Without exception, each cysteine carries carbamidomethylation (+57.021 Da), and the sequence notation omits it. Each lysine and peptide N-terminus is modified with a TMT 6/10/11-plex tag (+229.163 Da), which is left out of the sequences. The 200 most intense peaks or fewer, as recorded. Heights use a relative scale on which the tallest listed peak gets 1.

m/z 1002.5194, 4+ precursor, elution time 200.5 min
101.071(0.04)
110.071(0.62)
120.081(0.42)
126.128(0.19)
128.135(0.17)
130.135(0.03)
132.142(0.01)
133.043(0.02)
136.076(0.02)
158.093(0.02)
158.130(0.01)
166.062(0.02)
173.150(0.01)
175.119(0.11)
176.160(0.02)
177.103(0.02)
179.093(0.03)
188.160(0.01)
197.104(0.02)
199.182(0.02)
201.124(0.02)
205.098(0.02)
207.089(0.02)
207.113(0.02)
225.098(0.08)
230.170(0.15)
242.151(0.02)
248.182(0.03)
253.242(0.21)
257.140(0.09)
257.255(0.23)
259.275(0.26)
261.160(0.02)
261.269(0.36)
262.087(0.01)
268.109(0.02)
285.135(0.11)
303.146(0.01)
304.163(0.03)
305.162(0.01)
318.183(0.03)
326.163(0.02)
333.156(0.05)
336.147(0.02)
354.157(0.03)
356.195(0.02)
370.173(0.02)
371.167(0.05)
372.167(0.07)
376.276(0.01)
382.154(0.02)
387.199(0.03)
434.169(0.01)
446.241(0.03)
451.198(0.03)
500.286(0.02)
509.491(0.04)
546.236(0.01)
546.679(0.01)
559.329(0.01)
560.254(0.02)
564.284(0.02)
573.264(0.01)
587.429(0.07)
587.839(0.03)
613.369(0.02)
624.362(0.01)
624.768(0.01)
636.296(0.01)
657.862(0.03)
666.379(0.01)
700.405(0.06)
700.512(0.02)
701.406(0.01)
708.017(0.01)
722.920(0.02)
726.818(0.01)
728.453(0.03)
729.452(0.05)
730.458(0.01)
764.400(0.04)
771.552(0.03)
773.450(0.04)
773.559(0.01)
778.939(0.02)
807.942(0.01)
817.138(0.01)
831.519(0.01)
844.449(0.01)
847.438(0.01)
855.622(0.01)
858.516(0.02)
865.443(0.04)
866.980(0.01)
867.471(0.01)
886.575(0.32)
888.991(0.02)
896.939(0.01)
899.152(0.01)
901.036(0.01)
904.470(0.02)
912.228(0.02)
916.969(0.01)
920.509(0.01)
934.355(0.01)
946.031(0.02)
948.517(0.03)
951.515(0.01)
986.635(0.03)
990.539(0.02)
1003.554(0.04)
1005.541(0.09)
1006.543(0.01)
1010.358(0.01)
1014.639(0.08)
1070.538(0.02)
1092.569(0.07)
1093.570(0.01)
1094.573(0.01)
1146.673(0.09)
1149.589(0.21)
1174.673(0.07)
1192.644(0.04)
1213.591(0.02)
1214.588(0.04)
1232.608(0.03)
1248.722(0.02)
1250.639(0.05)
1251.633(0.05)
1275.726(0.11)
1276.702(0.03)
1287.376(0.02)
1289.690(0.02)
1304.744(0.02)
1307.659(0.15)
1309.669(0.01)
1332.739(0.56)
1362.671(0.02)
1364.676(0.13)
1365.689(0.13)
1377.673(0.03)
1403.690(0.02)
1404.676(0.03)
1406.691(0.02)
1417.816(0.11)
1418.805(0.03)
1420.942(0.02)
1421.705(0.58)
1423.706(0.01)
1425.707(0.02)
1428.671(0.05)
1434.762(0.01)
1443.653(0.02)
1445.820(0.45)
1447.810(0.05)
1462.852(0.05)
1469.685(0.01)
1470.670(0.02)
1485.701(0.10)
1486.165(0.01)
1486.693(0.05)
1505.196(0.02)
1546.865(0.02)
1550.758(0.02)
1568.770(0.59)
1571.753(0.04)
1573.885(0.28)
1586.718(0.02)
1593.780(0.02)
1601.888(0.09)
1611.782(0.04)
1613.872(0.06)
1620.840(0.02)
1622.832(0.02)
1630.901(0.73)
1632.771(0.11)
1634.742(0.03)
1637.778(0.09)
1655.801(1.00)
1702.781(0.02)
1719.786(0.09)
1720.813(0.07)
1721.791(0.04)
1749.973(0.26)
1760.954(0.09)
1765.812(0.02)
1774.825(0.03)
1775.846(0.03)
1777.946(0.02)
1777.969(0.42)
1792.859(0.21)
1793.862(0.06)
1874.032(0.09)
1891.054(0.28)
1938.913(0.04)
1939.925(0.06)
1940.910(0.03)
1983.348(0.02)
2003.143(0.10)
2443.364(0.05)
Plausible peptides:
- KLADQCTGLQGFLIFHSFGGGTGSGFTSLLM(+15.99)ER, 99%
PTMs: oxidation on M31
Elemental formula: C173[13C]8H282N44[15N]2O52S2
Calculated monoisotopic mass: 4006.0487 Da
Intensity explained: 74%
Cleavages seen: 23 of 32
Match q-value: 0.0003
Neutral mass: 4006.048 Da
Order taken from the database: I14-S17, G20-T22, G23-F26, S28-L29
Marked peaks: imm(Q) = 101.071; imm(H) = 110.071; imm(F) = 120.081; reporter ion = 126.128; reporter ion = 128.135; reporter ion = 130.135; imm(C(cam)) = 133.043; y1-NH3 = 158.093; y1 = 175.119; internal-GF-CO = 177.103; internal-HS-CO = 197.104; internal-SL = 201.124; internal-GF = 205.098; internal-HS-H2O = 207.089; internal-HS = 225.098; tag ion = 230.170; internal-LQ = 242.151; internal-FH-CO = 257.140; internal-FL = 261.160; internal-CT = 262.087; internal-FH = 285.135; y2 = 304.163; internal-GFL = 318.183; internal-QGF = 333.156; internal-FHS-H2O = 354.157; internal-GLQG = 356.195; internal-FHS = 372.167; y3-CH4SO = 387.199; y3-NH3 = 434.169; internal-LQGF = 446.241; y3 = 451.198; y4-CH4SO = 500.286; y4 = 564.284; b1 = 587.429; b6^2 = 587.839; y5-CH4SO = 613.369; b8-H2O^2 = 657.862; y6-CH4SO = 700.405; b2 = 700.512; y6-CH4SO 13C = 701.406; y6 = 764.400; b3 = 771.552; y7-H2O = 847.438; y7 = 865.443; b4 = 886.575; b13^2 = 946.031; y8-CH4SO = 948.517; y9-CH4SO = 1005.541; y9-CH4SO 13C = 1006.543; b5 = 1014.639; y10-CH4SO = 1092.569; y10-CH4SO 13C = 1093.570; y10-CH4SO 13C2 = 1094.573; a6 = 1146.673; y11-CH4SO = 1149.589; b6 = 1174.673; y11 = 1213.591; y12-CH4SO = 1250.639; y12-CH4SO 13C = 1251.633; b7 = 1275.726; a8 = 1304.744; y13-CH4SO = 1307.659; b8 = 1332.739; y14-CH4SO = 1364.676; y14-CH4SO 13C = 1365.689; y15-CH4SO = 1421.705; y14 = 1428.671; b9 = 1445.820; y15 = 1485.701; y15 13C = 1486.693; y16-CH4SO = 1568.770; b10 = 1573.885; b11-NH3 = 1613.872; b11 = 1630.901; y16 = 1632.771; y17-CH4SO = 1655.801; y17-NH3 = 1702.781; a12 = 1749.973; b12-NH3 = 1760.954; b12 = 1777.969; y18-CH4SO = 1792.859; y18-CH4SO 13C = 1793.862; b13-NH3 = 1874.032; b13 = 1891.054; y19-CH4SO = 1939.925

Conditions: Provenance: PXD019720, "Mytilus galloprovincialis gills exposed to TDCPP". The sample was prepared from Mytilus galloprovincialis. Sample details: run type: fraction series; material: gills; mixed conditions: control, solvent control (acetone) and TDCPP 10 µg/L at 7 and 28 days; extract: high pH reversed-phase peptide fraction; fraction: fraction 8. Proteins were subjected to digestion with trypsin. Spectra were acquired on LTQ Orbitrap Elite.